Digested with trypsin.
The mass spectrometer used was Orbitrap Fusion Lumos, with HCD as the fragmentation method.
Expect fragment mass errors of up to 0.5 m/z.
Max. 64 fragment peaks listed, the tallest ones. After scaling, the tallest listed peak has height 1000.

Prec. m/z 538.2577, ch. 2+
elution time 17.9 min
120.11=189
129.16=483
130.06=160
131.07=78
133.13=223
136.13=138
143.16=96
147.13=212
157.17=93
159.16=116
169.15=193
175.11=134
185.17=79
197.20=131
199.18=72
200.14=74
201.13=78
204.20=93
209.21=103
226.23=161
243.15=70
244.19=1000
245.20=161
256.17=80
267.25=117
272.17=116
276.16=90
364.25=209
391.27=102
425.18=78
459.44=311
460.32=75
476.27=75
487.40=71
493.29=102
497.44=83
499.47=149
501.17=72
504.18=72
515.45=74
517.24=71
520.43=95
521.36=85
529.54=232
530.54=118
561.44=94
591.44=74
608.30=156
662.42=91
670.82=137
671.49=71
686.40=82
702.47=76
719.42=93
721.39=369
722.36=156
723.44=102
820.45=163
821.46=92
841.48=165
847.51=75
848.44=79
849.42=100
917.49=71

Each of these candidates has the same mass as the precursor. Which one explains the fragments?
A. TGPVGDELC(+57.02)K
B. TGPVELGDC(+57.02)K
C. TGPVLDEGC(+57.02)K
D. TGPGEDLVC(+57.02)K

Option C.

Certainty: 99%
Ion assignments: 129.16 y1-H2O; 147.13 y1; 159.16 b2; 256.17 b3; 364.25 y3; 459.44 y8++; 476.27 y4-NH3; 493.29 y4; 529.54 prec-H2O++; 608.30 y5; 721.39 y6; 722.36 y6 M+1; 820.45 y7; 821.46 y7 M+1; 917.49 y8